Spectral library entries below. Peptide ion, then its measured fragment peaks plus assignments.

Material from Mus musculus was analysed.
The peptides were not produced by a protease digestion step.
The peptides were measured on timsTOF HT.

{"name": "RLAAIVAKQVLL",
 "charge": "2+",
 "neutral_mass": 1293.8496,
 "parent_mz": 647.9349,
 "peak_list": [[197.166,11],[245.190,10,"y2"],[358.234,8],[424.291,7],[449.776,9],[454.296,8],[456.231,13],[459.822,11],[467.302,18,"b9-H2O²⁺"],[467.797,16,"b9-NH3²⁺"],[468.825,11],[469.312,10,"y9-NH3²⁺"],[472.312,21,"y4"],[476.312,34,"b9²⁺"],[476.797,10],[492.309,9],[511.847,13],[512.346,17],[516.838,10,"b10-H2O²⁺"],[517.335,11,"b10-NH3²⁺"],[517.829,14],[525.351,7,"b5"],[525.360,11],[525.843,100,"b10²⁺"],[526.839,9],[532.853,23],[533.350,30],[540.348,8],[560.390,9],[568.382,11],[568.888,14],[569.397,8],[574.369,25],[574.389,17],[582.393,31,"b11²⁺"],[589.892,10],[595.701,11],[607.825,14],[615.884,9],[624.414,56,"b6"],[624.427,14],[630.924,7],[639.419,10,"precursor-NH3²⁺"],[672.471,8],[683.568,14],[691.852,8],[695.449,22,"b7"],[695.469,24],[696.491,9],[703.819,16],[709.613,14],[712.488,20],[715.355,9],[763.701,9],[806.514,8,"b8-NH3"],[807.262,12],[817.710,13],[823.539,22,"b8"],[823.565,11],[869.522,9],[951.611,7,"b9"],[983.446,8],[986.868,10],[989.655,10]]}
Assignment confidence: very high

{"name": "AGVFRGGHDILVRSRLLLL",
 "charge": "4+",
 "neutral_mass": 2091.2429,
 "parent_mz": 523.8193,
 "peak_list": [[278.183,6],[327.144,6],[351.709,7],[354.729,5],[360.610,6],[377.700,6],[392.214,6],[403.135,6],[405.591,8],[411.256,6],[453.275,6],[454.146,5],[467.283,8],[473.788,7],[481.590,6],[482.274,6],[483.312,7,"y12³⁺"],[483.633,10],[492.051,15],[492.062,7],[505.291,8],[506.568,6],[506.814,6],[512.356,11],[513.202,7],[515.897,5],[527.282,7],[536.799,5],[541.882,5,"y9²⁺"],[557.964,7],[560.540,5],[562.306,5,"b11²⁺"],[567.698,10],[580.311,5],[598.418,22,"y10²⁺"],[606.304,6],[611.703,6],[616.371,6],[620.657,5],[621.379,7],[622.368,5],[622.379,25,"y16³⁺"],[623.069,8],[636.717,8],[650.651,5],[655.399,13,"y17³⁺"],[655.421,5],[655.741,21],[655.919,10],[655.935,9,"y11²⁺"],[656.434,20],[665.911,6],[669.067,5],[674.370,12],[674.413,46,"y18³⁺"],[674.745,100,"y18³⁺ iso1"],[700.394,8],[738.416,5],[782.996,8],[791.422,5],[794.459,6],[826.402,9],[854.540,9],[924.549,5,"b17²⁺"]]}
Assignment confidence: very high

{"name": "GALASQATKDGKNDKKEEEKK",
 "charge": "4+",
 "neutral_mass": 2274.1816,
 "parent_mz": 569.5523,
 "peak_list": [[395.719,3,"y6²⁺"],[431.234,4],[447.621,3],[455.229,3],[459.768,13,"y7²⁺"],[471.752,4],[491.518,4],[501.259,4],[503.683,3],[509.265,4,"y18⁴⁺"],[509.277,4],[509.516,7,"y18⁴⁺ iso1"],[509.626,4],[517.044,4],[517.290,4],[526.052,18],[528.968,4],[528.975,4],[529.127,3],[533.036,7],[533.283,4,"y4"],[535.320,3],[537.523,9],[537.538,17,"y19⁴⁺"],[537.792,20,"y19⁴⁺ iso1"],[538.041,20,"y19⁴⁺ iso2"],[538.285,3],[553.800,4],[555.300,9,"y20⁴⁺"],[555.545,7],[558.800,4],[583.651,4],[600.625,4],[615.327,4],[625.998,10,"y16³⁺"],[628.833,4],[629.984,8],[630.657,5],[637.660,6],[649.000,4],[650.307,5],[654.984,4],[655.010,48,"y17³⁺"],[662.826,5],[665.723,4],[666.864,3,"y11²⁺"],[667.016,6],[668.009,3],[669.317,3],[672.686,18],[673.355,14],[678.690,100,"y18³⁺"],[679.342,7,"b14²⁺"],[679.846,8,"b14²⁺ iso1"],[684.625,5],[695.965,4],[710.377,6,"b20³⁺"],[716.379,49,"y19³⁺"],[716.703,4],[724.369,4,"y12²⁺"],[740.061,4,"y20³⁺"],[838.944,5,"y14²⁺"],[918.516,4,"y7"],[938.992,6]]}
Assignment confidence: very high

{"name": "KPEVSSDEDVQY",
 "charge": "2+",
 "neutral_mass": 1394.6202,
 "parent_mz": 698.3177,
 "peak_list": [[247.108,14],[292.132,21,"y2-H2O"],[293.109,23,"y2-NH3"],[294.119,10],[343.159,10],[376.151,10],[400.179,11],[405.552,12],[449.638,18],[494.215,66,"b9²⁺"],[504.256,9],[508.214,10],[529.735,18],[530.252,25],[543.258,11],[543.751,64,"b10²⁺"],[545.657,14],[545.763,11],[555.124,12],[558.651,12],[563.686,10],[564.290,15],[589.773,10],[589.823,11],[590.264,12],[593.261,11],[593.778,20],[599.775,10],[605.899,29],[607.782,56,"b11²⁺"],[612.308,17],[621.239,11],[628.337,22,"b6"],[636.794,11],[637.887,13],[649.865,11],[652.327,18],[661.804,12],[671.127,14],[674.868,13],[688.030,12],[688.374,16],[689.805,9,"precursor-NH3²⁺"],[689.877,10],[690.294,11],[690.320,12],[724.739,12],[728.808,18],[765.432,9],[768.310,9,"y6"],[771.313,11],[794.398,18],[859.328,16],[872.401,19,"b8"],[942.396,11],[985.596,9],[987.429,100,"b9"],[988.418,12],[1086.468,49],[1086.488,26,"b10"],[1086.505,66],[1087.523,18],[1170.488,12,"y10"],[1214.550,23,"b11"]]}
Assignment confidence: very high